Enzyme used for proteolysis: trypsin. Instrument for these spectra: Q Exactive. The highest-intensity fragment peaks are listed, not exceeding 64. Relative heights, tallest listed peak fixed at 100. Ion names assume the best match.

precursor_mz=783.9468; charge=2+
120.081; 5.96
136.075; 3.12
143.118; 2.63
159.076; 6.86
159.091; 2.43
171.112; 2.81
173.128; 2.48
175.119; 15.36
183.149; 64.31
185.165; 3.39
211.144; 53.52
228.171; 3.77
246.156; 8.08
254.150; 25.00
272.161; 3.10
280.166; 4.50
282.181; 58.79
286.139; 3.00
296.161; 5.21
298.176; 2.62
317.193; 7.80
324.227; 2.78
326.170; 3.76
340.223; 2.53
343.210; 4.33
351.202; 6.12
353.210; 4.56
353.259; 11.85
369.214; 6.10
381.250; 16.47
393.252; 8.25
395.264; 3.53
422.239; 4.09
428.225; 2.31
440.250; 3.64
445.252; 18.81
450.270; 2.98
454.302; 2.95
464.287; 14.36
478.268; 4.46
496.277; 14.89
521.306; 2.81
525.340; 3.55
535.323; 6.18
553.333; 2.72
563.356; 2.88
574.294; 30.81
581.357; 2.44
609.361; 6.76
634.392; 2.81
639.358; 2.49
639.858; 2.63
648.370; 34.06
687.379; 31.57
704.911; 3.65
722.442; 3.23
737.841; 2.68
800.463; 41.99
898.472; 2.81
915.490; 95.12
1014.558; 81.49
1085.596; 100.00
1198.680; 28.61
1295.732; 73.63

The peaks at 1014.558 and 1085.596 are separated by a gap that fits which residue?
They sit 71.038 apart, and that matches alanine (A) (residue mass 71.037).

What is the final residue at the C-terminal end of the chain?
Arginine [R].

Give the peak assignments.
175.12 -> y1, 246.16 -> y2, 317.19 -> y3, 445.25 -> y4, 574.29 -> y5, 687.38 -> y6, 800.46 -> y7, 915.49 -> y8, 1014.56 -> y9, 1085.60 -> y10, 1198.68 -> y11, 1295.73 -> y12, 648.37 -> y12++, 704.91 -> y13++, 159.08 -> b2, 272.16 -> b3, 369.21 -> b4, 553.33 -> b6, 428.23 -> y4-NH3, 639.86 -> y12-NH3++, 254.15 -> b3-H2O, 351.20 -> b4-H2O, 464.29 -> b5-H2O, 535.32 -> b6-H2O, 634.39 -> b7-H2O, 525.34 -> a6, 143.12 -> internal AV-CO, 171.11 -> internal AV, 183.15 -> internal LP-CO, 211.14 -> internal LP, 280.17 -> internal SLP-H2O, 282.18 -> internal PLA, 286.14 -> internal AVD, 298.18 -> internal SLP, 324.23 -> internal LPL, 381.25 -> internal PLAV, 395.26 -> internal LPLA, 496.28 -> internal PLAVD, 609.36 -> internal PLAVDL

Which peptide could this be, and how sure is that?
ASLPLAVDLLEQAAR - 0.99

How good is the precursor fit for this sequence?
The calculated m/z is 783.9461, so the error is +0.9 ppm.

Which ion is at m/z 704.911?
The signal at m/z 704.911 is annotated y13++: the last 13 residues (LPLAVDLLEQAAR), charge 2+.

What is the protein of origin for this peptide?
Serine/threonine protein phosphatase (FRAAL0280, Q0RTY8), residues 676 to 690.

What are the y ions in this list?
y1, y2, y3, y4, y5, y6, y7, y8, y9, y10, y11, y12 and y13.